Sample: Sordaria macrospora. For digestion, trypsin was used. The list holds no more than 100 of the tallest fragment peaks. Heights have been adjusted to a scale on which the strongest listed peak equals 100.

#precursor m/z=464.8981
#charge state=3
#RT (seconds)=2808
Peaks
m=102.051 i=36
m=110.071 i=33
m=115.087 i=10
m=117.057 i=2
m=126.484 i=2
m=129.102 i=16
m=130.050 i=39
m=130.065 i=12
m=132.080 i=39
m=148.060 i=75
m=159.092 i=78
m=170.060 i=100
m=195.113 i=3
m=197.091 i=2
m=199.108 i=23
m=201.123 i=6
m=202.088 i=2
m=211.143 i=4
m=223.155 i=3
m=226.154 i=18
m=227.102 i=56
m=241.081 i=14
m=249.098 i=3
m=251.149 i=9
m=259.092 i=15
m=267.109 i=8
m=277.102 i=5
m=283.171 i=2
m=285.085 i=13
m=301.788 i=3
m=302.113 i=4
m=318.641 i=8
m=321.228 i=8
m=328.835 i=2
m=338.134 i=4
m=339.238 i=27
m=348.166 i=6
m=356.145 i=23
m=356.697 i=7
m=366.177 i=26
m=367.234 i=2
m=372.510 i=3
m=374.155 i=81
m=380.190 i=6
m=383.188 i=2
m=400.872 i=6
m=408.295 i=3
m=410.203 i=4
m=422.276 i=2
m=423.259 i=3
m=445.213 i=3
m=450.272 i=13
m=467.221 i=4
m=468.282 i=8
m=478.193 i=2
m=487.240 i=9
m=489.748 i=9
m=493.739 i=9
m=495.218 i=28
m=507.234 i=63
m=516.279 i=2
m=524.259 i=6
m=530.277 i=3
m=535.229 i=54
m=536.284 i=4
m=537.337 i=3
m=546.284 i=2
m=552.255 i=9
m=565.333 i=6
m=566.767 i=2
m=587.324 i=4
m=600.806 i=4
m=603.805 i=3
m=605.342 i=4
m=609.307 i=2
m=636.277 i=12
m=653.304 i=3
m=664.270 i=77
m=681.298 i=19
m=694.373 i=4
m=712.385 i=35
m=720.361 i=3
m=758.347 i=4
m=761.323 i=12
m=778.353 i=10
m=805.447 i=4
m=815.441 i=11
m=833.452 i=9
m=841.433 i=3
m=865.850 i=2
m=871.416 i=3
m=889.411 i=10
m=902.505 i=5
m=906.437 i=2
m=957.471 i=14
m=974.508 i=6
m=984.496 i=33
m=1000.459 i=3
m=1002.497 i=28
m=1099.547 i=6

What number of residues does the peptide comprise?
Peptide length = 11 residues.

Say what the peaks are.
148.060 y1, 277.102 y2, 374.155 y3, 487.240 y4, 712.385 y6, 356.697 y6++, 841.433 y7, 489.748 y8++, 546.284 y9++, 603.805 y10++, 302.113 b2, 552.255 b4, 681.298 b5, 778.353 b6, 906.437 b7, 130.050 y1-H2O, 259.092 y2-H2O, 356.145 y3-H2O, 694.373 y6-H2O, 889.411 b7-NH3, 445.213 b7-NH3++, 1002.497 b8-NH3, 1099.547 b9-NH3, 524.259 a4, 653.304 a5, 339.238 internal-PKI, 366.177 internal-DLH, 380.190 internal-LHE, 468.282 internal-EPKI, 495.218 internal-DLHE, 565.333 internal-PKIPE, 110.071 Imm-H, 159.092 Imm-W

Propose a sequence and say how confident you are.
  WDLHEPKIPEE (99%)

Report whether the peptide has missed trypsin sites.
n = 1; after K7.

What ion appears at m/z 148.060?
The ion at m/z 148.060 is y1, corresponding to the last residue (E), charge 1+.